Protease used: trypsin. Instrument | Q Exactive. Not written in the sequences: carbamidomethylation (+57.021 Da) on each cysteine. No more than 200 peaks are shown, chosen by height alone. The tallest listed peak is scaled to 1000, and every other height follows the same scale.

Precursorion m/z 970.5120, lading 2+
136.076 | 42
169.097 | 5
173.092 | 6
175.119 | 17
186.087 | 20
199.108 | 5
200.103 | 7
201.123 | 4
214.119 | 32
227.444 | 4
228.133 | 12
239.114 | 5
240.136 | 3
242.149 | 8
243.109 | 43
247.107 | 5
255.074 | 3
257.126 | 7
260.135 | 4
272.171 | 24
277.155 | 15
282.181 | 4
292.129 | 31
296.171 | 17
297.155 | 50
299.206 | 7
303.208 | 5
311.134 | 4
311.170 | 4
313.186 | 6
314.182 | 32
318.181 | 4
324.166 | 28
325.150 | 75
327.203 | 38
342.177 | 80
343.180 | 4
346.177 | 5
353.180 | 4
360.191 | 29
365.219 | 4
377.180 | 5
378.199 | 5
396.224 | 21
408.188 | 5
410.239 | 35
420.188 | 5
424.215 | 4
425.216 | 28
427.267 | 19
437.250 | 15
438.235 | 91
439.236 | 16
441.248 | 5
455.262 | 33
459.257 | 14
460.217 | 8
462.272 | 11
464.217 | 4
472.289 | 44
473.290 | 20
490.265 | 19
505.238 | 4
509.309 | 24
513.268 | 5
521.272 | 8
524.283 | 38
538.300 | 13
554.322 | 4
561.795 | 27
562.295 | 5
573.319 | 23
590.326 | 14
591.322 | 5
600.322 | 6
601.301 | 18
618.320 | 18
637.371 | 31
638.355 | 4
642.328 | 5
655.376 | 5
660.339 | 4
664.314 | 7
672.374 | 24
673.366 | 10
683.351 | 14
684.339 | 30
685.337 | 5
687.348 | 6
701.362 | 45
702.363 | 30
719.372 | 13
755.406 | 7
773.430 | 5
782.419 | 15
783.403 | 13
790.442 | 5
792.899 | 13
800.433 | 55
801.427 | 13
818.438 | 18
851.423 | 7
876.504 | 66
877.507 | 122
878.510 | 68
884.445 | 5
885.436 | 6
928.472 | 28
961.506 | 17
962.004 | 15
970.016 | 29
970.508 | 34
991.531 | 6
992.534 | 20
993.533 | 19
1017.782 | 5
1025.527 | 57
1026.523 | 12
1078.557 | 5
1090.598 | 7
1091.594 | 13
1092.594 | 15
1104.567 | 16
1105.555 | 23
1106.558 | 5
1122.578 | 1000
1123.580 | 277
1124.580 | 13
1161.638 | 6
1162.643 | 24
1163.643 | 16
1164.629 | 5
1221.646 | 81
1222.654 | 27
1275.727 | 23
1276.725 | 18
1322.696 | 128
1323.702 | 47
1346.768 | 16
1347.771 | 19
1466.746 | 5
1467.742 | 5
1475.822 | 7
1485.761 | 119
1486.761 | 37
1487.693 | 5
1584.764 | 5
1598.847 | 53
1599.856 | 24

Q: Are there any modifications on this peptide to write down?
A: No, none.

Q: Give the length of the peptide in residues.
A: 18 amino acid residues.

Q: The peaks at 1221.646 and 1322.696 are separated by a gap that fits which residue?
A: The gap comes to 101.050. The residue that fits is threonine (T), residue mass 101.048.

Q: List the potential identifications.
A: QGGVLYTVPPPEETSLPR
Probability correct: 99%

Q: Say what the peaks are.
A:
1122.578 → y10
1123.580 → y10 iso1
1322.696 → y12
1485.761 → y13
438.235 → b5-NH3
1221.646 → y11
342.177 → b4
325.150 → b4-NH3
1025.527 → y9
800.433 → b8-H2O
1598.847 → y14
1323.702 → y12 iso1
701.362 → b7-H2O
472.289 → y4
243.109 → b3
136.076 → immonium Y
327.203 → int GGVL
1486.761 → y13 iso1
970.508 → p 2+
455.262 → b5
314.182 → a4
214.119 → int GGV
702.363 → b7-H2O iso1
360.191 → int LYT-H2O
928.472 → y8
324.166 → b4-H2O
561.795 → y10 2+
1222.654 → y11 iso1
272.171 → y2
1599.856 → y14 iso1
1105.555 → y10-NH3
473.290 → y4 iso1
186.087 → b2
427.267 → a5
618.320 → b6
601.301 → b6-NH3
818.438 → b8
961.506 → p-H2O 2+
175.119 → y1
1104.567 → y10-H2O
439.236 → b5-NH3 iso1
1092.594 → b11-H2O iso1
277.155 → int LY
962.004 → p-H2O 2+ iso1
437.250 → b5-H2O
590.326 → a6
1124.580 → y10 iso2
719.372 → b7
1091.594 → b11-H2O
1026.523 → y9 iso1
562.295 → y10 2+ iso1
1467.742 → y13-H2O
513.268 → y9 2+
790.442 → a8
1106.558 → y10-NH3 iso1
378.199 → int LYT
343.180 → b4 iso1
201.123 → int TV

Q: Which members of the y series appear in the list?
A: y1, y2, y4, y8, y9, y10, y11, y12, y13 and y14.